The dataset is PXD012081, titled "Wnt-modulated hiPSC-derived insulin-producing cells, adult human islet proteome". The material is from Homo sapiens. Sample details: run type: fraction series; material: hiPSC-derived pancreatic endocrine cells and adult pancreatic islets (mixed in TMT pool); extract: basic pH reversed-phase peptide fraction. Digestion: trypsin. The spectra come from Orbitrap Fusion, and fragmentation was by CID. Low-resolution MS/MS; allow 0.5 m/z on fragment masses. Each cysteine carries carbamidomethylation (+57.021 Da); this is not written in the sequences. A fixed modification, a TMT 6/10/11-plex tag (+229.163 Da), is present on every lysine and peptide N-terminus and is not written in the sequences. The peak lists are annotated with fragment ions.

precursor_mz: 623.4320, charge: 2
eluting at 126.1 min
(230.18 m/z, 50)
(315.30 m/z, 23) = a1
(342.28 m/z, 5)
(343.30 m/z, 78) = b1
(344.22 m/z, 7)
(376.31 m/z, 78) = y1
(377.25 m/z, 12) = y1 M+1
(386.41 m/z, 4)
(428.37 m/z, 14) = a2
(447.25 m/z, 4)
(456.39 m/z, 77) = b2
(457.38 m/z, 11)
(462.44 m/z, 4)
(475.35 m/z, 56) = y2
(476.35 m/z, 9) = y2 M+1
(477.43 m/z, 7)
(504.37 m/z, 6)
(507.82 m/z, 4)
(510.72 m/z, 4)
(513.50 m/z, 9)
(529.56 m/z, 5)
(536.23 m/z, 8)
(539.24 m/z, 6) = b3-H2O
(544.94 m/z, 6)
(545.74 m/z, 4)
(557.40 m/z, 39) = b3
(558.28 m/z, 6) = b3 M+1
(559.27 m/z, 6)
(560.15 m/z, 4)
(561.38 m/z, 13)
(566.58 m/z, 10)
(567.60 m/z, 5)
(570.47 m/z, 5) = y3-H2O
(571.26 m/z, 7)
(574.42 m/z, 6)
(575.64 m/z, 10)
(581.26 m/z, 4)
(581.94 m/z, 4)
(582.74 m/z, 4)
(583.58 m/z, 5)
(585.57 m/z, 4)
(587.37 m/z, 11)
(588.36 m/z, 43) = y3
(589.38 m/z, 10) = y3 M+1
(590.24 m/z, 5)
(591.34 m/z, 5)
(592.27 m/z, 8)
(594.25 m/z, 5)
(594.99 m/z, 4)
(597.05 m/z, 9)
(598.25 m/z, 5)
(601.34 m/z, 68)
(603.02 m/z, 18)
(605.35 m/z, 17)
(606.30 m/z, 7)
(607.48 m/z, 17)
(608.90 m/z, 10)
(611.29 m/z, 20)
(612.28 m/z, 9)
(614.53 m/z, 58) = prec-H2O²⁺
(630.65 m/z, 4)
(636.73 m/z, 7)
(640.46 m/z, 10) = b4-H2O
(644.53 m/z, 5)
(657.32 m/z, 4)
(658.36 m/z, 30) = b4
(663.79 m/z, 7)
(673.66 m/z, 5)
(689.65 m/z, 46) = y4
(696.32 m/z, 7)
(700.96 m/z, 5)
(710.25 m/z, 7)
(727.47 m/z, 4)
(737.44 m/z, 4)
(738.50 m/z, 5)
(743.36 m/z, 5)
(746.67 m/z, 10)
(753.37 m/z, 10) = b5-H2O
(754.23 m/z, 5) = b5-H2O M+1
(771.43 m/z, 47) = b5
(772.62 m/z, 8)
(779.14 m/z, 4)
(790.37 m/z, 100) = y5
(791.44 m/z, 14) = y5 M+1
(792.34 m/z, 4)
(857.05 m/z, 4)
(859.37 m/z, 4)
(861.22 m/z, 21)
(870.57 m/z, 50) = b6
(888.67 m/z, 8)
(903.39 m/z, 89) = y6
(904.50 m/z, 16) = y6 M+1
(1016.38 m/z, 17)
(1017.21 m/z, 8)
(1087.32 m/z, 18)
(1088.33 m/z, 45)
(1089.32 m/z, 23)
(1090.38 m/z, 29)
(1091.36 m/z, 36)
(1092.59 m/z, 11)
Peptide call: LITTLVK (0.85) / LLTTLVK (0.10)
I/L variants: identical fragment masses.
Mods: only the fixed ones
Molecular formula: C53[13C]8H110N10[15N]2O14
Matched intensity: 55%
Bond coverage: 6 of 6
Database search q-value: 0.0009
Observed mass: 1244.849 Da
Residues whose order the peaks leave open: none